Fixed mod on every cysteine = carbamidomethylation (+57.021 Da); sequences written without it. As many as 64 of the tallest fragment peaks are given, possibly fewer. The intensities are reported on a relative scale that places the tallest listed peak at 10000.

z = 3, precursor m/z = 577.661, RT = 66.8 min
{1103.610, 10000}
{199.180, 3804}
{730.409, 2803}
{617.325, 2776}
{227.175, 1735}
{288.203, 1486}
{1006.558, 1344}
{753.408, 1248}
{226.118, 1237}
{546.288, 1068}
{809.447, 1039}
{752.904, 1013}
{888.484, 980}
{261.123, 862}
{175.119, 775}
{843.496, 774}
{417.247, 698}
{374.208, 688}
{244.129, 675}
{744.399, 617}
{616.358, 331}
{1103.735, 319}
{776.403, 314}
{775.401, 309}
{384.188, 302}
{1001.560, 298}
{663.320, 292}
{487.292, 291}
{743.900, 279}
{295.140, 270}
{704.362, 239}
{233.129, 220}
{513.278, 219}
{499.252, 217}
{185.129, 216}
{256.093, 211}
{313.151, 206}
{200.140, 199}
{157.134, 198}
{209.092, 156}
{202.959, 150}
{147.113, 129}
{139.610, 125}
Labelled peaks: 157.13 = internal LA-CO, 175.12 = y1, 185.13 = internal LA, 199.18 = a2, 227.18 = b2, 233.13 = internal PY-CO, 244.13 = internal DK, 261.12 = internal PY, 288.20 = y2, 374.21 = internal PYI, 417.25 = y3, 487.29 = internal PYIL, 546.29 = y4, 616.36 = y10 2+, 617.33 = y5, 730.41 = y6, 743.90 = y13-H2O 2+, 752.90 = y13 2+, 753.41 = y13 2+ 13C, 809.45 = y14 2+, 843.50 = y7, 888.48 = b8, 1001.56 = b9, 1006.56 = y8, 1103.61 = y9
Proposed sequence: ILASDKPYILAEELR, probability 99%
Elemental formula: C79H131N19O24 | Calculated mass: 1729.9614 Da | Bond coverage: 12 of 14 | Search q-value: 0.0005 | Organism: Mus musculus

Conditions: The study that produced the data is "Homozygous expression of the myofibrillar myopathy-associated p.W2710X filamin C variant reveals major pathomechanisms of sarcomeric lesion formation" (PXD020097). The sample was prepared from Mus musculus. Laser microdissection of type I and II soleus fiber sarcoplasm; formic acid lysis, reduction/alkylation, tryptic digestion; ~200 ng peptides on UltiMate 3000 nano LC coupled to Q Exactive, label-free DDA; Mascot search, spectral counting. The sample: material: soleus muscle fiber sarcoplasm, laser-microdissected; extract: tryptic digest. The proteins were cleaved with trypsin. Tandem mass spectra were obtained on Q Exactive.